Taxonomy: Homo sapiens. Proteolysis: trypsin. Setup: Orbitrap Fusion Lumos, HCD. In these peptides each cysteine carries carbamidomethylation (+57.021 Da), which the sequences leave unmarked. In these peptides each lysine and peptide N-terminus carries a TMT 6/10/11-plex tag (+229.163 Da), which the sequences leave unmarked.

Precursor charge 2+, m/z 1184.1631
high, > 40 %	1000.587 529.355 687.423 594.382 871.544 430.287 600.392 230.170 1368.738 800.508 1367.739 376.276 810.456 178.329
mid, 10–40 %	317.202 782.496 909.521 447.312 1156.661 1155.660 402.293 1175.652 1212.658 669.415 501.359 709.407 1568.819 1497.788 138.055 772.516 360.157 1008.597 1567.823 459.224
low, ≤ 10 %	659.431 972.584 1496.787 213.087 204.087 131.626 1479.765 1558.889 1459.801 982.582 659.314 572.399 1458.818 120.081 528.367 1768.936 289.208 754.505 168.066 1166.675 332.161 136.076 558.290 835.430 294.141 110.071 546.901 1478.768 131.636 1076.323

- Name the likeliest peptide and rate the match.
  SLVASLAEPDFVVTDFAK, probability 0.99

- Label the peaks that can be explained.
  {"376.276": "y1", "447.312": "y2", "594.382": "y3", "709.407": "y4", "810.456": "y5", "909.521": "y6", "1008.597": "y7", "1155.660": "y8", "1367.739": "y10", "1496.787": "y11", "1567.823": "y12", "317.202": "b1", "430.287": "b2", "529.355": "b3", "600.392": "b4", "687.423": "b5", "800.508": "b6", "871.544": "b7", "1000.587": "b8", "1212.658": "b10", "1478.768": "y11-H2O", "1479.765": "y11-NH3", "669.415": "b5-H2O", "782.496": "b6-H2O", "982.582": "b8-H2O", "289.208": "a1", "402.293": "a2", "501.359": "a3", "572.399": "a4", "659.431": "a5", "772.516": "a6", "1175.652": "precursor-NH3 2+", "213.087": "PD internal", "360.157": "PDF internal", "459.224": "PDFV internal", "558.290": "PDFVV internal", "120.081": "immonium F", "230.170": "tag ion", "1156.661": "y8 isotope", "1368.738": "y10 isotope", "1568.819": "y12 isotope"}

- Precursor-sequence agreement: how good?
  The calculated m/z is 1184.1642, so the error is -1.0 ppm.

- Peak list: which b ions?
  b1, b2, b3, b4, b5, b6, b7, b8 and b10.